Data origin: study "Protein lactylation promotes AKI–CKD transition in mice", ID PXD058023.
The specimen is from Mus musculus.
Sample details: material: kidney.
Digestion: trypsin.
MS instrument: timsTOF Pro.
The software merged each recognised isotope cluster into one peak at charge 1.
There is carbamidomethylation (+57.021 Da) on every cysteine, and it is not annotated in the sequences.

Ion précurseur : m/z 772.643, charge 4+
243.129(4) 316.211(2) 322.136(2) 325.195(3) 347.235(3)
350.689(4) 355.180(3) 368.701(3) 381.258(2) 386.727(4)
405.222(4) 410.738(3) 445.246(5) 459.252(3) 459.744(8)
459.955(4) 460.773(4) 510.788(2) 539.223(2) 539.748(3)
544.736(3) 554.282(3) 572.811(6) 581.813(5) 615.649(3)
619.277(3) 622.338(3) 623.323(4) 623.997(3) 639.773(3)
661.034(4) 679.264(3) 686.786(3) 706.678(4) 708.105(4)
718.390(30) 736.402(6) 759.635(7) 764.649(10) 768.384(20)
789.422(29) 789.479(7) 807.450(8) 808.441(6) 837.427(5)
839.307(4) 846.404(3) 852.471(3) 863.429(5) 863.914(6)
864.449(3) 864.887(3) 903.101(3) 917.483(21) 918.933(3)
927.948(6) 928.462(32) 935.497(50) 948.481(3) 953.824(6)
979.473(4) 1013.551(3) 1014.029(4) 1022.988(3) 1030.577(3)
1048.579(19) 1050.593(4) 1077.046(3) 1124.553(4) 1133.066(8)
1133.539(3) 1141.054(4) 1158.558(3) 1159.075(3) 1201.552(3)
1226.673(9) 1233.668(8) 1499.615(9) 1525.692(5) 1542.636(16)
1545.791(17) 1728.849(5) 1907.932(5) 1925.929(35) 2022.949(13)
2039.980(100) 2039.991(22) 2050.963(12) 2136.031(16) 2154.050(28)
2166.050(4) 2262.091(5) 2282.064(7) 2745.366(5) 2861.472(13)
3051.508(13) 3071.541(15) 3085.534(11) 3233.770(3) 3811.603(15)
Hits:
1. EVLGHSIAQLNAENDHPFYYK(hib)IDTVK (prob. 0.75)
2. EVLGHSIAQLNAENDHPFYYKIDTVK(hib) (prob. 0.10)
Protein: Kininogen-1 (Kng1, O08677); Protein positions: 279-304; Taxon: Mus musculus; Measured neutral mass: 3086.543 Da
Ions assigned (top candidate): 347.235 y3 | 789.479 y6 | 863.429 y13++ | 927.948 y14++ | 1925.929 y15 | 2039.980 y16 | 1077.046 y17++ | 1141.054 y18++ | 953.824 y24+++ | 623.323 b6 | 736.402 b7 | 368.701 b7++ | 807.450 b8 | 935.497 b9 | 1048.579 b10 | 581.813 b11++ | 1233.668 b12 | 1728.849 b16 | 2136.031 b19 | 386.727 y6-NH3++ | 918.933 y14-H2O++ | 1907.932 y15-H2O | 2022.949 y16-NH3 | 718.390 b7-H2O | 789.422 b8-H2O | 917.483 b9-H2O | 459.252 b9-H2O++ | 459.744 b9-NH3++ | 1030.577 b10-H2O | 572.811 b11-H2O++ | 2282.064 b20-NH3 | 768.384 precursor-NH3++++